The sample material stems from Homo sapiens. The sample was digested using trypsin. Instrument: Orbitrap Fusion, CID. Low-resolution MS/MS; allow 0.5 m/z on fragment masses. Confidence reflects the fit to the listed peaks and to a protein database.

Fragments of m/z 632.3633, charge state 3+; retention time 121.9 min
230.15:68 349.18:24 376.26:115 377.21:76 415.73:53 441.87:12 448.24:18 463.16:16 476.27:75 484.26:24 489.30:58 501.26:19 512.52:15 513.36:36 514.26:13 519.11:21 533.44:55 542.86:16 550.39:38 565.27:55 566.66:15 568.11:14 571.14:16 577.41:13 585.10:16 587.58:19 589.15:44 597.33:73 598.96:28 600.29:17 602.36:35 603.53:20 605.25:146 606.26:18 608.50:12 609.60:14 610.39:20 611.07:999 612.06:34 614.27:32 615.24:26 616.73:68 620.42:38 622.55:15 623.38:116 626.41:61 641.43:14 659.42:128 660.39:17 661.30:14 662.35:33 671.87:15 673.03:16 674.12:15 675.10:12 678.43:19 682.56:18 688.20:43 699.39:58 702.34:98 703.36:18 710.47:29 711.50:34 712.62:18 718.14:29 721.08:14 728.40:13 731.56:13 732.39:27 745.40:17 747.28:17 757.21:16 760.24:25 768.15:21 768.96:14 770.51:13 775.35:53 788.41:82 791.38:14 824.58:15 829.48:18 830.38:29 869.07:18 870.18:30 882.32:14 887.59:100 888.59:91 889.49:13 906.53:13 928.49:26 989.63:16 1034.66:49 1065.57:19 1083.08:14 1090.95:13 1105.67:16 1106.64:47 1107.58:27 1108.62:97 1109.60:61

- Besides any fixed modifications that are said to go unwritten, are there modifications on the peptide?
  Yes, specifically a TMT 6/10/11-plex tag on the N-terminus, oxidation on M1, oxidation on M8 and a TMT 6/10/11-plex tag on K12.

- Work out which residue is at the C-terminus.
  K, that is, lysine.

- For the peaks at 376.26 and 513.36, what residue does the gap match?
  Peak-to-peak difference 137.10; matches histidine (H), residue mass 137.06.

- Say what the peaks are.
  376.26: y1
513.36: y2
830.38: y5
484.26: y6(2+)
702.34: y10(2+)
605.25: b3
928.49: b6
533.44: b7(2+)
349.18: a1
514.26: y2 13C
606.26: b3 13C

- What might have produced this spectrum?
  (+229.16)-M(+15.99)DLLPLHM(+15.99)GLHK(+229.16)
Estimated probability: 0.90

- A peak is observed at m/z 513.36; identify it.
  At m/z 513.36 the ion is y2, which denotes the last 2 residues (HK), charge 1+.